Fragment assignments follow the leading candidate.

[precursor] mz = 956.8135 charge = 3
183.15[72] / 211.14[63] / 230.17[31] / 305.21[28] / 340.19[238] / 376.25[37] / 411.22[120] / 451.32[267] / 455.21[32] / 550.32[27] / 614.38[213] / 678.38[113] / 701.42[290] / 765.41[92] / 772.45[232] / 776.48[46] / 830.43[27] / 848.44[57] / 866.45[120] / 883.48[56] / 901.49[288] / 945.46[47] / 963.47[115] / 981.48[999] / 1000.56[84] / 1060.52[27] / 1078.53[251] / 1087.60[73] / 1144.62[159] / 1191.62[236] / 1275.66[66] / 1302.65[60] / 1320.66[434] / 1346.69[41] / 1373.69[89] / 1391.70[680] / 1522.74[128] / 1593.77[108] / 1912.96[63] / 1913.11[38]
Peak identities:
y1 +K(+304.21)	451.32
y2 +Y	614.38
y3 +S	701.42
y4 +A	772.45
y5 +E	901.49
y6 +V	1000.56
y7 +S	1087.60
y8 +G	1144.62
y9 +M	1275.66
y10 +A	1346.69
b1 +(+304.21)-A	376.25
b3 +SS	550.32
b4 +Q	678.38
b5 +S	765.41
b6 +T	866.45
b7 +D	981.48
b8 +P	1078.53
b9 +L	1191.62
b10 +E	1320.66
b11 +A	1391.70
b12 +M	1522.74
b13 +A	1593.77
y5-H2O	883.48
b6-H2O	848.44
b7-H2O	963.47
b8-H2O	1060.52
b10-H2O	1302.65
b11-H2O	1373.69
int(PL-CO)	183.15
int(PL)	211.14
int(PLE)	340.19
int(PLEA)	411.22
int(DPLE)	455.21
tag ion	305.21
Best hit: (+304.21)-ASSQSTDPLEAMAMGSVEASYK(+304.21)
ID confidence: firm
Could also be: none close
Mods: a TMTpro tag on the N-terminus and a TMTpro tag on K22; Error: +0.3 ppm; Explained intensity: 96%; Cleavages seen: 20 of 21; Neutral mass: 2867.419 Da; Order not fixed by the main ion series: none

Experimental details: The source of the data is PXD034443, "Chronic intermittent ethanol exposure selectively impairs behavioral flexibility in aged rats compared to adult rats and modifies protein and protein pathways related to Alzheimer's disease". Sampled organism(s): Rattus norvegicus. The proteins underwent trypsin digestion. Analysis was carried out on Q Exactive HF.